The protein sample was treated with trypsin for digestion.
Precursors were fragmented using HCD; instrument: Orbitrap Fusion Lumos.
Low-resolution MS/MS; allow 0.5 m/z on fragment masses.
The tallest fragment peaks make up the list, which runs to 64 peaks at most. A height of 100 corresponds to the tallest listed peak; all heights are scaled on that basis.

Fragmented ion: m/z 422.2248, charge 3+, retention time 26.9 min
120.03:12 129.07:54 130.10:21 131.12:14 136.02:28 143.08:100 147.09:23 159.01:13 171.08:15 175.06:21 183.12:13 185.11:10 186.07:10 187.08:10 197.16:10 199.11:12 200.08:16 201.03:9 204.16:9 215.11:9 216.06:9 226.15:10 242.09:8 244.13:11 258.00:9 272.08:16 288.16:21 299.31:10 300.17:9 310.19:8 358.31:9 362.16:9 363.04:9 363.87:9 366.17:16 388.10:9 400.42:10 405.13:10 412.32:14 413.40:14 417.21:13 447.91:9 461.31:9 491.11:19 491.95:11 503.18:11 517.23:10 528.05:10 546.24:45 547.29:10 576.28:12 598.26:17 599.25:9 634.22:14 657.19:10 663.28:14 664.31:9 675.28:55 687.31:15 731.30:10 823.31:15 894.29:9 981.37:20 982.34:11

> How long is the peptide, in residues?
It contains 12 residues.

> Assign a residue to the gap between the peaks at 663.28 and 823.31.
They sit 160.03 apart, and that matches cysteine (C) with carbamidomethylation (residue mass 160.03).

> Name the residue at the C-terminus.
K (lysine).

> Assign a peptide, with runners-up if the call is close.
LGISAC(cam)SDVSKK
Assignment confidence: 0.99

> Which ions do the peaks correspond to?
147.09 y1; 362.16 y3; 461.31 y4; 576.28 y5; 663.28 y6; 823.31 y7; 412.32 y7^2; 894.29 y8; 447.91 y8^2; 981.37 y9; 491.11 y9^2; 171.08 b2; 129.07 y1-H2O; 143.08 a2; 982.34 y9+i

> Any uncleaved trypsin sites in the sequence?
After K11; 1 in total.